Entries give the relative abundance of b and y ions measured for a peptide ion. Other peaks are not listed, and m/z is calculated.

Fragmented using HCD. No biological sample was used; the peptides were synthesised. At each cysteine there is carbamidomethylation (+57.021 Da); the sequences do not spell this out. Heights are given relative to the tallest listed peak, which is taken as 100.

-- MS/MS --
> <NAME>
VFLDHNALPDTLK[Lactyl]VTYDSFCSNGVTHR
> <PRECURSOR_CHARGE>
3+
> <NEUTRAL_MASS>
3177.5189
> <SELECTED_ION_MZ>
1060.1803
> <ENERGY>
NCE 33
|peak_mz|relative abundance|label|
|---:|---:|---:|
|175.119|49|y1|
|207.116|10|y3^2+|
|247.144|10|b2|
|312.178|23|y2|
|413.226|31|y3|
|569.315|10|y5|
|612.306|13|b11^2+|
|612.314|13|b5|
|683.358|16|y6|
|770.390|29|y7|
|797.394|44|b7|
|910.478|100|b8|
|1051.526|17|b18^2+|
|1223.605|15|b11|
|1336.690|22|b12|
|1536.806|11|b13|

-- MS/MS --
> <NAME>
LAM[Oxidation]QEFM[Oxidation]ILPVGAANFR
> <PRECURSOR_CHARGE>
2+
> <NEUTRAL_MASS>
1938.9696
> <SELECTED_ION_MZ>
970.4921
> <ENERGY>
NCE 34
|peak_mz|relative abundance|label|
|---:|---:|---:|
|175.119|11|y1|
|185.128|5|b2|
|322.187|3|y2|
|332.164|5|b3|
|436.230|3|y3|
|460.222|4|b4|
|507.267|5|y4|
|578.305|2|y5|
|589.265|6|b5|
|635.326|17|y6|
|676.363|1|y12^2+|
|734.394|3|y7|
|831.447|100|y8|
|883.369|4|b7|
|944.531|39|y9|
|996.453|2|b8|
|1057.615|20|y10|
|1204.651|5|y11|
|1351.719|6|y12|
|1362.680|2|b12|
|1480.762|4|y13|

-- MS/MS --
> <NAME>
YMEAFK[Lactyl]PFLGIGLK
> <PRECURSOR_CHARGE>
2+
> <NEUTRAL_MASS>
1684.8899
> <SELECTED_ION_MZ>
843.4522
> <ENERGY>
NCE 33
|peak_mz|relative abundance|label|
|---:|---:|---:|
|147.113|9|y1|
|260.197|4|y2|
|295.111|28|b2|
|317.218|14|y3|
|424.154|18|b3|
|430.302|6|y4|
|487.324|24|y5|
|495.191|10|b4|
|600.408|12|y6|
|747.476|4|y7|
|844.529|100|y8|
|1044.645|22|y9|
|1191.714|15|y10|
|1262.751|12|y11|
|1391.793|12|y12|

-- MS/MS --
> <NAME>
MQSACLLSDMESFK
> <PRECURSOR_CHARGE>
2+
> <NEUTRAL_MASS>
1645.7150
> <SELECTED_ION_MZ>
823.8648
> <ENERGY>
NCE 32
|peak_mz|relative abundance|label|
|---:|---:|---:|
|147.113|44|y1|
|260.106|100|b2|
|294.181|24|y2|
|347.138|48|b3|
|381.213|57|y3|
|418.175|17|b4|
|422.181|1|y7^2+|
|510.256|34|y4|
|578.206|4|b5|
|641.296|36|y5|
|756.323|28|y6|
|804.374|2|b7|
|843.355|88|y7|
|891.406|1|b8|
|956.439|81|y8|
|1069.523|44|y9|
|1229.554|39|y10|
|1300.591|29|y11|
|1353.548|1|b12|
|1387.623|65|y12|
|1500.617|1|b13|